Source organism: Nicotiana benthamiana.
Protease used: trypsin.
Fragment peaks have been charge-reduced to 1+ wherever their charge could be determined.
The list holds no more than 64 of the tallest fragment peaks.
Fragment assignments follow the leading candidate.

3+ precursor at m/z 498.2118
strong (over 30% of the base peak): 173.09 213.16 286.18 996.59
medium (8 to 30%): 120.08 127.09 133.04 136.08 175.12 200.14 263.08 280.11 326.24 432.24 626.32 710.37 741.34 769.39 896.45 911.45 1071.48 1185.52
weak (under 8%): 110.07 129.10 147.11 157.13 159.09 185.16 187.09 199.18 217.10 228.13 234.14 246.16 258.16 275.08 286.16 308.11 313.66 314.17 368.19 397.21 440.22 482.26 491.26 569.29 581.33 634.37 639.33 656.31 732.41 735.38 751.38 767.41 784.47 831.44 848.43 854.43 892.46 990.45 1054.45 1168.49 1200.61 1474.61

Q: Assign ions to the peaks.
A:
- imm H, 110.07
- imm F, 120.08
- a1, 133.04
- imm W, 159.09
- y1, 175.12
- y2, 246.16
- a2, 280.11
- b2, 308.11
- y5²⁺, 313.66
- y3, 432.24
- y4, 569.29
- y5, 626.32
- y6, 741.34
- y7, 854.43
- y8, 911.45
- y9-NH3, 1054.45
- y9, 1071.48
- y10-NH3, 1168.49
- y10, 1185.52

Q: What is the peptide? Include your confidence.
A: C(cam)FNC(cam)GLDGHWAR
Certainty: 99%